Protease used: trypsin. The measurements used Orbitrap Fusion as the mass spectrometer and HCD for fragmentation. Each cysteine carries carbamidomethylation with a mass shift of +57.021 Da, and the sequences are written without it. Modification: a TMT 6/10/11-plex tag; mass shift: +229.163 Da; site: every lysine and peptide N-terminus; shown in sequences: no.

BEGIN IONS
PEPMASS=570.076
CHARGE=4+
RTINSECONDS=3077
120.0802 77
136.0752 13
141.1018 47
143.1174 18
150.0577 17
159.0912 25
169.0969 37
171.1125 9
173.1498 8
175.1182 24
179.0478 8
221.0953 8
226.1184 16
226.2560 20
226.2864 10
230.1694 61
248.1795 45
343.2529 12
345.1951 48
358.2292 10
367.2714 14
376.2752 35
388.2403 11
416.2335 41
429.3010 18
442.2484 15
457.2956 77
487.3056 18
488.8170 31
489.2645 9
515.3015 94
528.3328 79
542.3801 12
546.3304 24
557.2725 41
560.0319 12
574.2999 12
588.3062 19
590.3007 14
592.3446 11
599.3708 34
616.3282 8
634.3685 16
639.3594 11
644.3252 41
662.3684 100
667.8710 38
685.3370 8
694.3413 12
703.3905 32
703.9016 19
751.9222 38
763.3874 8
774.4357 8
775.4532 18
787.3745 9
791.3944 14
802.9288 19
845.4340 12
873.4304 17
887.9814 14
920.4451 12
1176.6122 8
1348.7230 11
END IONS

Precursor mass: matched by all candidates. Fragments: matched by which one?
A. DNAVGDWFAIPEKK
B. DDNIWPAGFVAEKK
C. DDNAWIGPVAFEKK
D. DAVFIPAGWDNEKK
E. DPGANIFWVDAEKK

(D)

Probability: 0.99
Assignments: 120.0802 -> F immonium, 141.1018 -> internal PA-CO, 143.1174 -> internal AV-CO, 159.0912 -> W immonium, 169.0969 -> internal PA, 171.1125 -> internal AV, 226.1184 -> internal PAG, 230.1694 -> intact tag, 345.1951 -> b1, 367.2714 -> y2²⁺, 376.2752 -> y1, 388.2403 -> a2, 416.2335 -> b2, 487.3056 -> a3, 488.8170 -> y4²⁺, 515.3015 -> b3, 546.3304 -> y5²⁺, 639.3594 -> y6²⁺, 662.3684 -> b4, 667.8710 -> y7²⁺, 703.3905 -> y8²⁺, 751.9222 -> y9²⁺, 775.4532 -> b5